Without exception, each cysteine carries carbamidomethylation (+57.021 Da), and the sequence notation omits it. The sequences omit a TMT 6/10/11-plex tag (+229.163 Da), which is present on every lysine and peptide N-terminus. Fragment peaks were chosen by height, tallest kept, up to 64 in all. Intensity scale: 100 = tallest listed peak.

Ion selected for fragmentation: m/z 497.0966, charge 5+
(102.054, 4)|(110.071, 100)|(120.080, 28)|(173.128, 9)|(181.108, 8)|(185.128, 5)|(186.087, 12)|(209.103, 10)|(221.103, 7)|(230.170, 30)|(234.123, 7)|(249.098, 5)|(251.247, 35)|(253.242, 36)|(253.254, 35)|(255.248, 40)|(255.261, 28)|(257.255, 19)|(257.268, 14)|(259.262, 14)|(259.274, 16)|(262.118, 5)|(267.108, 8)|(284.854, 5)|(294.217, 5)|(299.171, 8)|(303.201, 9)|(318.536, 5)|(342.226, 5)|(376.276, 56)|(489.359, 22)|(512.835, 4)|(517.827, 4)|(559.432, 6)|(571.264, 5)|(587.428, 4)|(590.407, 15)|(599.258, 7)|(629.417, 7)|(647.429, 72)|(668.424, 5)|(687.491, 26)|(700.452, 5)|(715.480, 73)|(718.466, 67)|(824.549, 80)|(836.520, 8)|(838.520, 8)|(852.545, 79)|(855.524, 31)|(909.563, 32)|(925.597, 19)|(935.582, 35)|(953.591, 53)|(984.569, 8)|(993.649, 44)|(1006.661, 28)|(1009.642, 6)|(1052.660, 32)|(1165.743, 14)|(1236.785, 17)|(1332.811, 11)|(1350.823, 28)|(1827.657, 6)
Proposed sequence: KQHTVLANFEHAGTLK
Conf.: 0.99
Runners-up: none
Modified residues: only the fixed ones
Elemental formula: C104[13C]12H188N27[15N]3O29
Theoretical neutral mass: 2480.4472 Da
Mass error: -0.2 ppm
Intensity explained: 71%
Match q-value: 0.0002
Taxon: Mytilus galloprovincialis
Measured neutral mass: 2480.447 Da
Labelled peaks:
- 102.05: immonium E
- 110.07: immonium H
- 120.08: immonium F
- 181.11: int HA-CO
- 185.13: int LA
- 186.09: int AN
- 209.10: int HA
- 230.17: whole tag
- 234.12: int NF-CO
- 249.10: int EH-H2O
- 262.12: int NF
- 267.11: int EH
- 284.85: b3^3+
- 294.22: b1^2+
- 299.17: int LAN
- 318.54: b4^3+
- 376.28: y1
- 489.36: y2
- 517.83: b5-H2O^2+
- 559.43: a1
- 587.43: b1
- 590.41: y3
- 629.42: y4-H2O
- 647.43: y4
- 687.49: a2
- 700.45: y5-H2O
- 715.48: b2
- 718.47: y5
- 824.55: a3
- 852.55: b3
- 855.52: y6
- 925.60: a4
- 935.58: b4-H2O
- 953.59: b4
- 984.57: y7
- 1052.66: b5
- 1165.74: b6
- 1236.79: b7
- 1332.81: b8-H2O
- 1350.82: b8

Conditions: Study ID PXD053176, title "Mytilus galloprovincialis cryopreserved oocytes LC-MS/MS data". Taxon: Mytilus galloprovincialis. Conditions of this sample: material: oocytes; multiplexed conditions: seawater control, DMSO 1.5 M, ethylene glycol 1.5 M, each cryoprotectant with flash freezing or monitored slow freezing; fraction: 7. Enzymatic digestion was performed using trypsin. The spectra were recorded on LTQ Orbitrap Elite.